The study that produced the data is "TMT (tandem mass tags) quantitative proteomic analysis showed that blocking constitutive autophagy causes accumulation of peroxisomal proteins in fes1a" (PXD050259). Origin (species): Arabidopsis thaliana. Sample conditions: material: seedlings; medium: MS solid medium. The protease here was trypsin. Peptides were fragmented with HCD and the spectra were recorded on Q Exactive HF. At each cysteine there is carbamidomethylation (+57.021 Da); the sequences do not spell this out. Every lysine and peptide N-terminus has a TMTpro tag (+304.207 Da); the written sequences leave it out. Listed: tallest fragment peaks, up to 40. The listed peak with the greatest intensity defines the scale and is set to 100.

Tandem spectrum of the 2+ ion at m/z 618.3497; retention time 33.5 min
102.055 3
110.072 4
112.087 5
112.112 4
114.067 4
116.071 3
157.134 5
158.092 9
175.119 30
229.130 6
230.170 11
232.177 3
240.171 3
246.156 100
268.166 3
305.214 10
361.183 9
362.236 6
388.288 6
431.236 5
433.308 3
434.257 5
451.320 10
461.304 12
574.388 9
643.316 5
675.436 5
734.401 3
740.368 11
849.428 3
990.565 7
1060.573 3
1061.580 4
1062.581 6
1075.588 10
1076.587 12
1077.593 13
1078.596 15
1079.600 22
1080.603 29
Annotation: 175.12 is y1+ +R; 246.16 is y2+ +A; 361.18 is y3+ +D; 362.24 is b1+ +G; 461.30 is b2+ +V; 574.39 is b3+ +I; 675.44 is b4+ +T; 1061.58 is b8+; 158.09 is y1-NH3+; 229.13 is y2-NH3+; 433.31 is a2+; 102.06 is imm E; 112.09 is imm R-NH3; 305.21 is tag ion
Possible identities:
  GVITAEDAR - 99%
Modifications: only the fixed ones; Calculated monoisotopic mass: 1234.6842 Da; Intensity explained: 51%; Precursor neutral mass: 1234.685 Da